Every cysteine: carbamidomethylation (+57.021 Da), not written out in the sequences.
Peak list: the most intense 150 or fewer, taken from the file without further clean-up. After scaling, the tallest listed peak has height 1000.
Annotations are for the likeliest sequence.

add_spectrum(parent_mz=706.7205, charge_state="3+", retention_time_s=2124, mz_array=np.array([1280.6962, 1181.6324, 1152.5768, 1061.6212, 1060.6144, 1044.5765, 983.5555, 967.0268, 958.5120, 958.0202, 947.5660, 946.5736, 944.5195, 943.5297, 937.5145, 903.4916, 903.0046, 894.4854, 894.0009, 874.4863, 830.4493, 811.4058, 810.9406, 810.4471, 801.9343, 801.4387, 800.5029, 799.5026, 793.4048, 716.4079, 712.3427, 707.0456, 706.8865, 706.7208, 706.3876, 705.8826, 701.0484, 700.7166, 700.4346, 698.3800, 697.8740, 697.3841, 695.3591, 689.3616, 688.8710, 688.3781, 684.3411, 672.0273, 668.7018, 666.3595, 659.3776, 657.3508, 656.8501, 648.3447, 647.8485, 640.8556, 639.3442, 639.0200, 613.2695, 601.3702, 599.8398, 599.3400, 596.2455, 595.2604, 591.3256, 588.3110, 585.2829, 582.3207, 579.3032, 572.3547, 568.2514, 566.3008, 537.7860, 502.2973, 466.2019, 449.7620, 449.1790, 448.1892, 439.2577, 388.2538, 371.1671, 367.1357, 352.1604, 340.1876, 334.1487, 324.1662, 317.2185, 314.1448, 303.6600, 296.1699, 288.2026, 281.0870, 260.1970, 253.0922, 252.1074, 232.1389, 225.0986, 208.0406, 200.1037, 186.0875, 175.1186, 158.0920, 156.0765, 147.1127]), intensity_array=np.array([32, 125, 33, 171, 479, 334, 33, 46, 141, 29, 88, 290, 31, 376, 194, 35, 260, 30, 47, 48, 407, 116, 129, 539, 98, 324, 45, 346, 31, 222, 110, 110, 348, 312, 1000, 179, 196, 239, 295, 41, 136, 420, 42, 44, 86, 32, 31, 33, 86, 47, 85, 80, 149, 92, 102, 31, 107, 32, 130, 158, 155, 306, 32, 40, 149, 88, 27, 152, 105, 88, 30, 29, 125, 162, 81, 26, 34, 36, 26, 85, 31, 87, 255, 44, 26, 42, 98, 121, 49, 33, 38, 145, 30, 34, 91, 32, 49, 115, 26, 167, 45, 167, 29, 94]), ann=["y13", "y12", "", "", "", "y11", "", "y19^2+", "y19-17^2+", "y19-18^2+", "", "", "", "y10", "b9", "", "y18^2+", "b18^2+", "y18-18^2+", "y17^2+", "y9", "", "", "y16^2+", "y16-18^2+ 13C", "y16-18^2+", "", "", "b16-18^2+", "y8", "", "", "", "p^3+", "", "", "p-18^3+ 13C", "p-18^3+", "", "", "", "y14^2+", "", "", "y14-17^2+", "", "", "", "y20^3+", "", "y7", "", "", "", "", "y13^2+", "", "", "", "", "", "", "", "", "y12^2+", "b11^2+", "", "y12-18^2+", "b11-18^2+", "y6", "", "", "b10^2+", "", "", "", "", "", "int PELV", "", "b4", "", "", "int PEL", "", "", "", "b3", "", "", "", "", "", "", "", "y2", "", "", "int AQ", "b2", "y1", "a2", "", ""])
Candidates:
#1 NAQGKPELVHTLNGSGLAVGR | secure, 99%
Mods: none
Molecular formula: C90H152N30O29
Calculated mass: 2117.1341 Da
Matched intensity: 45%
Bond coverage: 17 of 20
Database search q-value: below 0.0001
Stretches of unproven order: P6-E7, G16-A18
Likely also present: VDHNFVVVNAGLK/2 at m/z 706.39, with y1 147.11, y2 260.20, y3 317.22, b3 352.16, y4 388.25, b4 466.20, y5 502.30, y6 601.37, b5 613.27, y7 700.43, b6 712.34, y8 799.50, b7 811.41, y9 946.57, y10 1060.61, b11 1152.58

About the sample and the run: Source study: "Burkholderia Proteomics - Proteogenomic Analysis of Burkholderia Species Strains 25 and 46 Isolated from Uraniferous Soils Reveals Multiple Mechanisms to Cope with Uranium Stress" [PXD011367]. organism=Burkholderia sp. H5.7(2011). Enzyme used for proteolysis: trypsin. The instrument used was Q Exactive.